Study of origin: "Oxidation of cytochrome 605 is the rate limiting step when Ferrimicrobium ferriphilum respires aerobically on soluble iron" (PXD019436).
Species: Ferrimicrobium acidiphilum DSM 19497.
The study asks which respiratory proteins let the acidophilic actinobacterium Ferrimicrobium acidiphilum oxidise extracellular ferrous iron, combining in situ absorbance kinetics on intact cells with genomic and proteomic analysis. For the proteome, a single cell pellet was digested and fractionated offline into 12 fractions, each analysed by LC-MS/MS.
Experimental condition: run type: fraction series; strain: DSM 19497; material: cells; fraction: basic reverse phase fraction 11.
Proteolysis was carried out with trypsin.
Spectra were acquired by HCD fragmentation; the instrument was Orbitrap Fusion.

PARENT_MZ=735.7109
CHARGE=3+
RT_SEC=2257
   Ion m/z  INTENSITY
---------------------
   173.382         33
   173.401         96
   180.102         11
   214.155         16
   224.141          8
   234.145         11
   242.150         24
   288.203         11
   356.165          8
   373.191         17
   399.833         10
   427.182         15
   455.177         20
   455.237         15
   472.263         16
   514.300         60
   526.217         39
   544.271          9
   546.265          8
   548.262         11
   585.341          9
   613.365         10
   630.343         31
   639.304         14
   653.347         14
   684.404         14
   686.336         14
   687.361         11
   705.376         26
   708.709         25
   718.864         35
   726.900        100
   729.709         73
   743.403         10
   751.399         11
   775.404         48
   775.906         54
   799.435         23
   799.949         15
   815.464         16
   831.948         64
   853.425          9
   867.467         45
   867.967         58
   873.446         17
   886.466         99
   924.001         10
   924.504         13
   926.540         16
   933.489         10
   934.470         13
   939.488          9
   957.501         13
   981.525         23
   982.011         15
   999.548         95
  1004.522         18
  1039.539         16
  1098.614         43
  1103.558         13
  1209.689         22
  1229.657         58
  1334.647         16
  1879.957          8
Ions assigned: y2 (234.145); y6 (630.343); y8 (815.464); y10(2+) (546.265); y12(2+) (653.347); y13(2+) (718.864); y14(2+) (775.404); y15(2+) (831.948); y16(2+) (867.467); y17(2+) (924.001); y18(2+) (981.525); b16(2+) (886.466); y14-CH4SO(2+) (743.403); y15-CH4SO(2+) (799.949); b4-NH3 (455.177); b5-NH3 (526.217); b6-NH3 (639.304); b7-H2O (751.399); p-H2O(3+) (729.709); y14(2+) iso1 (775.906); y16(2+) iso1 (867.967); y17(2+) iso1 (924.504)
Best match: QDDLALLMTLEM[Oxidation]GKPVAESK (90%); else QDDLALLM[Oxidation]TLEMGKPVAESK (10%)
Chemical formula: C94H161N23O33S2; Precursor error: +1.8 ppm; Backbone bonds with an ion: 12 of 19; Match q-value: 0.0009; Source protein: Succinate-semialdehyde dehydrogenase [NADP(+)] GabD (gabD2, A0A0D8FTL2); Observed mass: 2204.111 Da